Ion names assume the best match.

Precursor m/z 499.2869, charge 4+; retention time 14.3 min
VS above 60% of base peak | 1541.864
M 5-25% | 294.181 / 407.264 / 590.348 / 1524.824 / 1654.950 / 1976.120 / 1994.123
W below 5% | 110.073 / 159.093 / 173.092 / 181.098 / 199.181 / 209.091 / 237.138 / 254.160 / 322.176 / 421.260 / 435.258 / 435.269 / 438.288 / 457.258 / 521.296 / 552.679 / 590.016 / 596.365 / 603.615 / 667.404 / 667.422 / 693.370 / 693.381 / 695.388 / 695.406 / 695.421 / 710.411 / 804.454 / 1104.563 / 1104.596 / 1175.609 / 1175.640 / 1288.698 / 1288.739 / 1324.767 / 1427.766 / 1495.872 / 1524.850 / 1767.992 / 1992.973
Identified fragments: y2+ 173.092, y5+ 457.258, y7+ 710.411, y10+ 1104.596, y11+ 1175.609, y12+ 1288.698, y14+ 1541.864, y15+ 1654.950, y16+ 1767.992, y16+++ 590.016, y7-NH3+ 693.381, y13-NH3+ 1427.766, y14-NH3+ 1524.824, b2-H2O+ 209.091, b3-H2O+ 322.176, b4-H2O+ 435.258, prec+ 1994.123, internal-PR 254.160, internal-PRIA 438.288, internal-PRIAWA 695.406, immonium H 110.073, immonium W 159.093, y16+++ 13C 590.348
Candidates, best first:
1) EPLLPRIAWAHPRRGAPG (confidence 99%)
Molecular formula: C91H144N30O21 | Precursor error: +3.1 ppm | Intensity explained: 74% | Taxon: Homo sapiens | Stretches of unproven order: E1-P2, P5-R6, W9-H11, P12-R13, R14-A16, P17-G18

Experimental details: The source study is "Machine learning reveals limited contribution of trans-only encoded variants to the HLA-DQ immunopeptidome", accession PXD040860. The biological material was derived from Homo sapiens. Sample conditions: run type: fraction series; strain: IHW09090; material: HLA-homozygous B lymphoblastoid cells; medium: RPMI with 15% fetal bovine serum and sodium pyruvate; extract: HLA-DQ-bound peptides (SPVL3 antibody affinity eluate); fraction: RP-HPLC fraction 22. These peptides were analyzed without prior protease digestion. The peptides were measured on TripleTOF 5600.